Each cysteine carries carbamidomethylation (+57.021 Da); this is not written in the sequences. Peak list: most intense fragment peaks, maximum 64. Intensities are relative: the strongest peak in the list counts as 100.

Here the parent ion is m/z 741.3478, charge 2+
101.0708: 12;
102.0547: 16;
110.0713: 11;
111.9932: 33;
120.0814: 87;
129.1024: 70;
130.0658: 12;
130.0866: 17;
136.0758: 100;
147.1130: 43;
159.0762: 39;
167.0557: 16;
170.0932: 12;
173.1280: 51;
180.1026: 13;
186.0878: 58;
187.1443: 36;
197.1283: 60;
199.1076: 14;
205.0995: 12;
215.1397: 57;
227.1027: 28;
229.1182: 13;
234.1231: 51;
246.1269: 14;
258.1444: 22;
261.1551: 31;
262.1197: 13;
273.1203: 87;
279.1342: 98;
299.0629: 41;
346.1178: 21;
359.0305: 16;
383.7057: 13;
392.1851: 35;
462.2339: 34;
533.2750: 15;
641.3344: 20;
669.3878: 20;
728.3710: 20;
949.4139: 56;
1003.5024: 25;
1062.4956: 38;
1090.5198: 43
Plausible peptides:
1. SANFIANCAAWEK 99%
Matched intensity: 36%; Bond coverage: 7 of 12; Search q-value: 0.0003; Precursor neutral mass: 1480.681 Da; Order not fixed by the main ion series: S1-A2, A6-A9, W11-E12
Interpreted peaks:
273.1203  b3
120.0814  immonium F
129.1024  y1-H2O
949.4139  b9
147.1130  y1
159.0762  b2
1062.4956  y9
462.2339  y3
258.1444  y2-H2O
346.1178  internal-ANC
130.0866  y1-NH3
102.0547  immonium E
533.2750  b5

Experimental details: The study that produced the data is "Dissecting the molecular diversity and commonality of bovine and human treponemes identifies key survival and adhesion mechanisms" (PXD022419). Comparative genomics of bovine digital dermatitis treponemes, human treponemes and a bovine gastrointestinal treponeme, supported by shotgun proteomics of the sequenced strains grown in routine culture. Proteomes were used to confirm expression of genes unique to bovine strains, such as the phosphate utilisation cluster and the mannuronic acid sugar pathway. Conditions of this sample: organism: Treponema pedis; material: cell pellet. Protease used: trypsin. Instrument = Q Exactive.